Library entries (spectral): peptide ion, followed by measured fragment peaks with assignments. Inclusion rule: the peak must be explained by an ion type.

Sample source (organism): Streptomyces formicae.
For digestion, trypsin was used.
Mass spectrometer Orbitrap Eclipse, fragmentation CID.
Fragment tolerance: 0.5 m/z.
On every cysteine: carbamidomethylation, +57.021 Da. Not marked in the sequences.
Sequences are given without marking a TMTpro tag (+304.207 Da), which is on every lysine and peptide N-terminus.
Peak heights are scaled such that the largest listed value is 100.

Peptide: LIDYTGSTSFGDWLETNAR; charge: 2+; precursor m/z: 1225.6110
889.5: 100 [y7], 646.4: 83 [b3], 1208.3: 79 [y10]
890.4: 68 [y7 iso1], 1561.7: 62 [b12], 1804.7: 51 [y16]
418.2: 28 [b1], 1295.6: 25 [y11], 1061.4: 25 [y9]
910.4: 22 [b5], 809.5: 21 [b4], 1540.6: 21 [y14]
531.4: 19 [b2 or y9²⁺], 1062.4: 19 [y9 iso1], 1296.5: 16 [y11 iso1]
1787.7: 16 [y16-NH3], 1137.6: 16 [b8-H2O], 1396.7: 16 [y12]
1209.5: 13 [y10 iso1], 647.4: 13 [b3 iso1], 703.3: 13 [y6]
1054.4: 13 [b7], 1138.6: 12 [b8-H2O iso1]
Match confidence: 99%

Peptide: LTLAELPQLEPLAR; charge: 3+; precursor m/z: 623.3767
462.3: 100 [y8²⁺], 945.6: 74 [b6], 923.6: 62 [y8]
832.5: 54 [b5], 456.3: 34 [y4], 833.5: 34 [b5 iso1]
473.3: 32 [b6²⁺], 585.4: 27 [y5], 642.4: 15 [b9²⁺]
457.3: 13 [y4 iso1], 706.9: 12 [b10²⁺], 698.4: 10 [y6]
703.5: 9 [b4], 518.8: 8 [y9²⁺], 632.5: 7 [b3]
704.5: 4 [b4 iso1], 826.4: 3 [y7]
Match confidence: 99%

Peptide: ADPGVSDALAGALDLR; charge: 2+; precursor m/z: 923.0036
1354.7: 100 [y14], 1355.7: 43 [y14 iso1], 491.3: 42 [b2]
1557.8: 16 [b14], 474.3: 11 [b2-NH3], 1670.8: 10 [b15]
1084.6: 9 [y11-NH3], 899.6: 9 [y9], 997.6: 9 [y10-NH3]
288.2: 6 [y2], 996.7: 6 [y10-H2O], 1083.6: 6 [y11-H2O]
946.4: 5 [b7], 1101.6: 5 [y11], 376.3: 4 [b1]
1336.7: 4 [y14-H2O], 744.5: 3 [b5], 475.3: 3 [b2-NH3 iso1]
Match confidence: 95%

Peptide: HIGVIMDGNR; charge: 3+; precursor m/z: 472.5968
356.2: 100 [b4²⁺], 592.2: 98 [y5], 412.7: 87 [b5²⁺]
442.2: 60 [b1], 306.7: 58 [b3²⁺], 705.4: 57 [y6]
535.8: 43 [b7²⁺], 461.2: 39 [y4], 466.9: 30 [p-H2O³⁺]
861.5: 25 [y8], 346.1: 24 [y3], 711.5: 21 [b4]
Match confidence: 99%

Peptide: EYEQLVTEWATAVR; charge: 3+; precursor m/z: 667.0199
777.9: 100 [b10²⁺], 534.2: 94 [b6²⁺], 854.9: 94 [b12-H2O²⁺]
913.4: 88 [b13²⁺], 854.4: 71 [b4], 446.2: 68 [y4]
639.8: 56 [b8-H2O²⁺], 703.4: 51 [y6], 828.4: 48 [b11²⁺]
517.3: 44 [y5], 933.4: 44 [y8], 447.2: 28 [y4 iso1]
345.2: 28 [y3], 575.3: 25 [b7-H2O²⁺], 274.1: 17 [y2]
967.5: 16 [b5], 584.2: 16 [b7²⁺], 1066.5: 15 [b6]
832.4: 15 [y7], 648.8: 13 [b8²⁺], 741.7: 13 [b9²⁺]
968.5: 12 [b5 iso1]
Match confidence: 99%

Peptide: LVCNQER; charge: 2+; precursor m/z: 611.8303
1048.6: 100 [b6], 602.8: 76 [p-H2O²⁺], 805.4: 74 [y6]
418.2: 67 [b1], 517.4: 64 [b2], 919.5: 36 [b5]
677.5: 32 [b3], 706.4: 31 [y5], 791.4: 19 [b4]
390.3: 14 [a1], 1049.5: 12 [b6 iso1], 175.1: 10 [y1]
763.5: 8 [a4]
Match confidence: 99%